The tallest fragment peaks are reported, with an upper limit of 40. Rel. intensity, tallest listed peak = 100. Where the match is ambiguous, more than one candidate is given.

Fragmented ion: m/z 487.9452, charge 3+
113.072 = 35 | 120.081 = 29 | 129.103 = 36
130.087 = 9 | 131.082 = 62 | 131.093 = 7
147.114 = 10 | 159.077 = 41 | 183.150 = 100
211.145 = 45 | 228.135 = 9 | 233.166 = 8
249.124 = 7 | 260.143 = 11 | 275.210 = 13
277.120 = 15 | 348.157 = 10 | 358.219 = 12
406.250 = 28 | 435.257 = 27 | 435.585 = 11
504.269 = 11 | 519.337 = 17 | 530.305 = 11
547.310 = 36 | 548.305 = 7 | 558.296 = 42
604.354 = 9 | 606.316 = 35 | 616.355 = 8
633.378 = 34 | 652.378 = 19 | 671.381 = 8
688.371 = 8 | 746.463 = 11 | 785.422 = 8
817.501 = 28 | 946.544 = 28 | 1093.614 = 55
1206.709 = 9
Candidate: GTPIFEALNIMKK (0.99)
PTMs: none; Molecular formula: C67H112N16O18S; Error: +5.2 ppm; Share of listed intensity explained: 82%; Bond coverage: 11 of 12; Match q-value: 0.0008; Source protein: Acetoin utilization protein AcuB (SAMN02745219_02864, A0A1M6KF41); Precursor neutral mass: 1460.814 Da
Labelled peaks: 120.081 imm. F | 129.103 y1-H2O | 130.087 y1-NH3 | 131.082 a2 | 147.114 y1 | 159.077 b2 | 183.150 int. PI-CO | 211.145 int. PI | 228.135 a3 | 249.124 int. FE-CO | 260.143 int. MK | 275.210 y2 | 277.120 int. FE | 348.157 int. FEA | 406.250 y3 | 435.257 y11^3+ | 519.337 y4 | 547.310 y9^2+ | 558.296 int. PIFEA | 616.355 y5-NH3 | 633.378 y5 | 652.378 y11^2+ | 671.381 int. PIFEAL | 746.463 y6 | 817.501 y7 | 946.544 y8 | 1093.614 y9 | 1206.709 y10

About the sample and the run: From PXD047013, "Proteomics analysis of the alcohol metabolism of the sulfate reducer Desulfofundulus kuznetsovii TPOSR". Sample source (organism): Desulfofundulus sp. TPOSR. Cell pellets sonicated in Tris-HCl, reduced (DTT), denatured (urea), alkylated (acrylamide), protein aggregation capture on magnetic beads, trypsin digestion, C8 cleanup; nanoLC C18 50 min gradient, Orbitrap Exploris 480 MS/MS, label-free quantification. Sample conditions: strain: TPOSR (DSM 110707); genome: GCF_011393055.1; material: cells; treatment: lactate (20 mM) as electron donor; time: mid-exponential phase. Proteolytic enzyme: trypsin. The fragmentation method was HCD, and the measurements were made on Orbitrap Exploris 480.